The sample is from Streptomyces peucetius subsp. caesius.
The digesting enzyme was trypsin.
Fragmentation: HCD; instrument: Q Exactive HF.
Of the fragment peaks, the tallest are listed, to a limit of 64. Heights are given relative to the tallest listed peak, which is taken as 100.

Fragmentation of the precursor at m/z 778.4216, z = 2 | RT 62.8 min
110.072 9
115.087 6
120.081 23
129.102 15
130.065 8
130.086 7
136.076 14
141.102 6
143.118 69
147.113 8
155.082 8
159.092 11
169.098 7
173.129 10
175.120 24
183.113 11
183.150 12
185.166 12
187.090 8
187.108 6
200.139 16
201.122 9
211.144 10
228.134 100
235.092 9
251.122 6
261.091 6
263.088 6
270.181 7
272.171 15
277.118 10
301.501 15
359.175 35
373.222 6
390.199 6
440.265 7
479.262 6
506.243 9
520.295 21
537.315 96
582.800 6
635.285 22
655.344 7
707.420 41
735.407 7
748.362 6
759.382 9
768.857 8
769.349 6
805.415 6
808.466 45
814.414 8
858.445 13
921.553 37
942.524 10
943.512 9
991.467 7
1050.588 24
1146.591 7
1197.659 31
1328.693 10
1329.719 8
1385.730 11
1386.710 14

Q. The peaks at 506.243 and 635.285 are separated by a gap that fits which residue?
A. For a gap of 129.042, the match is glutamate (E), with residue mass 129.043.

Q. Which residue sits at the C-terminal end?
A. That is arginine (R).

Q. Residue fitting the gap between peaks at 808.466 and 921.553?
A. Gap of 113.087 observed, consistent with residue mass 113.084 for leucine or isoleucine (L/I).

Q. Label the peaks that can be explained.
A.
175.120: y1 +R
272.171: y2 +P
440.265: y4 +PA
537.315: y5 +P
707.420: y7 +GL
808.466: y8 +T
921.553: y9 +L
1050.588: y10 +E
1197.659: y11 +F
1328.693: y12 +M
1385.730: y13 +G
228.134: b2 +(+57.02)-LG
359.175: b3 +M
506.243: b4 +F
635.285: b5 +E
748.362: b6 +L
143.118: a1
200.139: a2
141.102: PA-CO internal
169.098: PA internal
183.150: LP-CO internal
211.144: LP internal
277.118: FE internal
390.199: FEL internal
120.081: immonium F

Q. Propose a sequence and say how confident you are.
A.
#1 (+57.02)-LGMFELTGLPPAPR (0.90)